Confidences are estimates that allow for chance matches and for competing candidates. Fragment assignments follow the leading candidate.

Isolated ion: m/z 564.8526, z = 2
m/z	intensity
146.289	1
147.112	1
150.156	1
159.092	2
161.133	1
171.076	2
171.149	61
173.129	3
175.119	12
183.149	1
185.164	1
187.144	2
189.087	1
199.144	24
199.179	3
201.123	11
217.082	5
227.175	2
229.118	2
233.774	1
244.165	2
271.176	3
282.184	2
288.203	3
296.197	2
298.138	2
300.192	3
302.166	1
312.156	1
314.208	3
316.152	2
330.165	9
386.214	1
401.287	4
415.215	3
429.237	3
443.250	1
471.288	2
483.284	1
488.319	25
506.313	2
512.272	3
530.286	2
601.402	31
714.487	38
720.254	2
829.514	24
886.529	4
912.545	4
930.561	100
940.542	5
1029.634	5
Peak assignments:
930.561  y8
171.149  a2
714.487  y6
601.402  y5
488.319  y4
199.144  b2
829.514  y7
175.119  y1
201.123  internal VT
330.165  internal TDL
1029.634  y9
217.082  internal TD
912.545  y8-18
401.287  y3
271.176  y2-17
288.203  y2
173.129  internal VT-28
314.208  internal LIS
415.215  b4
199.179  internal LI-28
429.237  internal VTDL
300.192  b3
316.152  internal VTD
471.288  y4-17
229.118  internal DL
296.197  internal LIS-18
506.313  y9-18^2+
227.175  internal LI
282.184  b3-18
298.138  internal VTD-18
189.087  internal TD-28
312.156  internal TDL-18
443.250  internal TDLI
Candidate: VVTDLISLIR
P(correct): 0.99
Other candidates: n/a
Monoisotopic mass: 1127.6914 Da
Mass error: -0.7 ppm
Bonds covered: 9 of 9
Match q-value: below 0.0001
Protein match: Coilin (COIL, P38432)
Position in protein: 37-46
Precursor neutral mass: 1127.691 Da

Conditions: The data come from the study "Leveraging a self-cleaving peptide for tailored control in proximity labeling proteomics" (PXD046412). The sample analysed here came from Homo sapiens. The proteins had been digested by trypsin. The measurements were made on Q Exactive HF. Fragments with a clear isotope pattern were recalculated as singly charged ions.